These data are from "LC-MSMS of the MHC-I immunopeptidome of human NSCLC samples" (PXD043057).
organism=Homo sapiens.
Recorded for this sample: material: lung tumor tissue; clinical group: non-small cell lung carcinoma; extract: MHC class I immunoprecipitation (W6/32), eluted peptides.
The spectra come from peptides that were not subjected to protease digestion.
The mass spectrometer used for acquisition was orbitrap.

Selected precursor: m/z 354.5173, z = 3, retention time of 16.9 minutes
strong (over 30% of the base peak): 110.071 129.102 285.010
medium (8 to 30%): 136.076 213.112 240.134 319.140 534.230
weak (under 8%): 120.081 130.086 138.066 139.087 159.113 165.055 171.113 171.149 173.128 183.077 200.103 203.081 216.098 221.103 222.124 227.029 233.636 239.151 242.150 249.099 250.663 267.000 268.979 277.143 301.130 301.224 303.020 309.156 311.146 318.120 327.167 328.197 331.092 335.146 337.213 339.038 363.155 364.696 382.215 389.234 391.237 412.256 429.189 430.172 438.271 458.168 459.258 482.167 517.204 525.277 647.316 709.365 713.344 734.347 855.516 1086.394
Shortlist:
1) AQKSISQHY (99%)
Molecular formula: C46H72N14O15 | Calculated monoisotopic mass: 1060.5302 Da | Intensity explained: 29% | Bonds covered: 5 of 8 | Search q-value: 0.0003 | Protein match: RNA polymerase II-associated factor 1 homolog (PAF1, Q8N7H5) | Residues: 186-194 | Taxon: Homo sapiens | Observed mass: 1060.530 Da
Peak labels: 319.140 y2, 534.230 y4, 647.316 y5, 734.347 y6, 200.103 b2, 328.197 b3, 301.130 y2-H2O, 429.189 y3-H2O, 430.172 y3-NH3, 517.204 y4-NH3, 183.077 b2-NH3, 110.071 immonium H, 136.076 immonium Y